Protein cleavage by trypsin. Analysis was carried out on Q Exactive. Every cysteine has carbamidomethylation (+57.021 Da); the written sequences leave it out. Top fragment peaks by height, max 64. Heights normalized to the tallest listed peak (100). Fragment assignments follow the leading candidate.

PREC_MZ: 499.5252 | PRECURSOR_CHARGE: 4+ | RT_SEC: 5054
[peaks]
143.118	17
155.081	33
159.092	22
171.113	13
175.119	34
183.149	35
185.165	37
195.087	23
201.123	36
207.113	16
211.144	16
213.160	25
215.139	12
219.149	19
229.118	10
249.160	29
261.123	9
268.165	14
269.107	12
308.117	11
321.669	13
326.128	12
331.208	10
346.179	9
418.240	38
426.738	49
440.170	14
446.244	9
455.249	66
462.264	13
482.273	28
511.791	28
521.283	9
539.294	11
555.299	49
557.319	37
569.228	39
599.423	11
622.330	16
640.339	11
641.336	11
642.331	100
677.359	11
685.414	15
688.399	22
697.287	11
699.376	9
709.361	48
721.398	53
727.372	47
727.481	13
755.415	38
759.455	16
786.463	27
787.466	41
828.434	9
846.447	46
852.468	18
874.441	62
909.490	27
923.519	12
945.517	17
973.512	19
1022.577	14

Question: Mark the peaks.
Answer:
175.119	y1
331.208	y3
418.240	y4
555.299	y5
642.331	y6
321.669	y6^2
755.415	y7
852.468	y8
426.738	y8^2
909.490	y9
455.249	y9^2
1022.577	y10
511.791	y10^2
482.273	b4
539.294	b5
640.339	b6
727.372	b7
874.441	b8
973.512	b9
446.244	y9-H2O^2
521.283	b5-H2O
622.330	b6-H2O
709.361	b7-H2O
699.376	a7
846.447	a8
945.517	a9
143.118	LG-CO internal
155.081	GP internal
171.113	LG internal
183.149	PL-CO internal
185.165	VL-CO internal
201.123	LS internal
211.144	PL internal
213.160	VL internal
229.118	LD internal
268.165	LGP internal

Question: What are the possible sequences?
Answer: RPLDGTSFVLGPLSHSGVR
Assignment confidence: 99%

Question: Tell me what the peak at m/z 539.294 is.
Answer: The peak at m/z 539.294 belongs to b5, i.e. the first 5 residues (RPLDG), charge 1+.